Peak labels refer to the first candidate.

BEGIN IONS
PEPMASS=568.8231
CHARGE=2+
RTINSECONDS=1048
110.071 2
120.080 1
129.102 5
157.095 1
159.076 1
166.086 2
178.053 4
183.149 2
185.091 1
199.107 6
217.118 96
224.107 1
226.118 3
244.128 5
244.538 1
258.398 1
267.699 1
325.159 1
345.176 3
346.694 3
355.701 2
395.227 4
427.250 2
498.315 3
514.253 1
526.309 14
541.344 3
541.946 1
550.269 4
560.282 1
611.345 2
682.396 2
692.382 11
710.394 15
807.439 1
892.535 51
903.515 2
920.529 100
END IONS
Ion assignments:
217.118	y2+
427.250	y4+
611.345	y6+
526.309	b5+
710.394	b7+
355.701	b7++
807.439	b8+
920.529	b9+
199.107	y2-H2O+
692.382	b7-H2O+
346.694	b7-H2O++
498.315	a5+
682.396	a7+
892.535	a9+
157.095	int PS-CO
185.091	int PS
395.227	int PSPL
Proposed peptide: RGNVVPSPLPT - likely
Neutral mass: 1135.632 Da

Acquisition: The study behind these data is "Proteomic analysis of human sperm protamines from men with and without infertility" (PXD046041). The sample is from Homo sapiens. The study assesses protamine isoforms and post-translational modifications in human sperm to find how they differ in infertile men with reduced sperm motility or low sperm count. Sperm from fertile normozoospermic men, infertile asthenozoospermic men and infertile oligoasthenoteratozoospermic men were analysed by top-down and bottom-up LC-MS. These bottom-up runs digest gel-isolated protamine bands with trypsin, chymotrypsin or elastase. The sample: material: sperm; extract: acid-extracted protamines, gel bands of protamine 1 and 2. Digestion of the proteins employed chymotrypsin. The peptides were measured on Orbitrap Fusion Lumos.